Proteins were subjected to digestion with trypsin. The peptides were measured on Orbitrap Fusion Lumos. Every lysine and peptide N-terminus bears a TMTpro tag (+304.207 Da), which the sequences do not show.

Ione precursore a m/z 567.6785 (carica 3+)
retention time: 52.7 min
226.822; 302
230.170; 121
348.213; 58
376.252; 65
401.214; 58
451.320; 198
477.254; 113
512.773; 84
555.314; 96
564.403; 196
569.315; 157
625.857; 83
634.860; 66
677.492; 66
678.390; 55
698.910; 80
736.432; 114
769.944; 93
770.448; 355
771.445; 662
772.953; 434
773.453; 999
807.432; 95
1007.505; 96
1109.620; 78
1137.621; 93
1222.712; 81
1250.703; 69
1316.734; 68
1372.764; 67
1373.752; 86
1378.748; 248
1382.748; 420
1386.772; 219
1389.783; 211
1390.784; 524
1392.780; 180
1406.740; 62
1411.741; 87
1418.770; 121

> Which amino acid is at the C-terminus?
Lysine, K.

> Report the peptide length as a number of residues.
9 residues.

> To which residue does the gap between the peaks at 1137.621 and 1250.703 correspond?
A residue mass of 113.084, that of leucine or isoleucine (L/I), matches the observed gap of 113.082.

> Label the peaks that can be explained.
451.320	y(1)
564.403	y(2)
677.492	y(3)
376.252	b(1)
348.213	b(3) 2+
477.254	b(5) 2+
512.773	b(6) 2+
1137.621	b(7)
569.315	b(7) 2+
1250.703	b(8)
625.857	b(8) 2+
678.390	b(3)-NH3
807.432	b(4)-NH3
1007.505	b(6)-NH3
1109.620	a(7)
1222.712	a(8)

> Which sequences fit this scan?
AYREEAIIK (99%)

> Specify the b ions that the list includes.
b1, b3, b5, b6, b7 and b8.